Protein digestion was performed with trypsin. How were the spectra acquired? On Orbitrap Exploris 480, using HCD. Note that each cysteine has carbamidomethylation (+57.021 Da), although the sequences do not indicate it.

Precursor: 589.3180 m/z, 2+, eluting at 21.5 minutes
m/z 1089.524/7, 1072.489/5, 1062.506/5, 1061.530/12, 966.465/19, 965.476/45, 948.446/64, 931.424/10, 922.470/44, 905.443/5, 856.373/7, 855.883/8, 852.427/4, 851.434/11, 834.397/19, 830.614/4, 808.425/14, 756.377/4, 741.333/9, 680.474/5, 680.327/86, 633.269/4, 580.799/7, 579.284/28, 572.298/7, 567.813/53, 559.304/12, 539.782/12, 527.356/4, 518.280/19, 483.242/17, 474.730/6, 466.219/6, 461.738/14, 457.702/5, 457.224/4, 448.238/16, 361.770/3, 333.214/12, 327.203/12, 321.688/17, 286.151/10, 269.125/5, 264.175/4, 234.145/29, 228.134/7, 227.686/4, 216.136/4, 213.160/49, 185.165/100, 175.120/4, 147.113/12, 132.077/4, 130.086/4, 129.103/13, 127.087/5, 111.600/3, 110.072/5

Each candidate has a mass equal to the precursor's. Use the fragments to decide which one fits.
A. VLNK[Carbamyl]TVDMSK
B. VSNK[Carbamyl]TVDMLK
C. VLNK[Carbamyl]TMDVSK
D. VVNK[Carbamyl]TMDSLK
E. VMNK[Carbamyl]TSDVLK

Option C: VLNK[Carbamyl]TMDVSK. Ion types: b and y; matched: 10 for A, 2 for B, 12 for C, 2 for D and 2 for E.

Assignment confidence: fairly confident
Fragment matches: y1-H2O (129.103), y1-NH3 (130.086), y1 (147.113), a2 (185.165), b2 (213.160), y2-H2O (216.136), int. LN (228.134), y2 (234.145), int. NK[Carbamyl] (286.151), b3 (327.203), y3 (333.214), y4 (448.238), y8-NH3²⁺ (474.730), y8²⁺ (483.242), y9²⁺ (539.782), y5 (579.284), parent-NH3²⁺ (580.799), y6 (680.327), y7-NH3 (834.397), y7 (851.434), y8-NH3 (948.446), y8 (965.476), y9-NH3 (1061.530)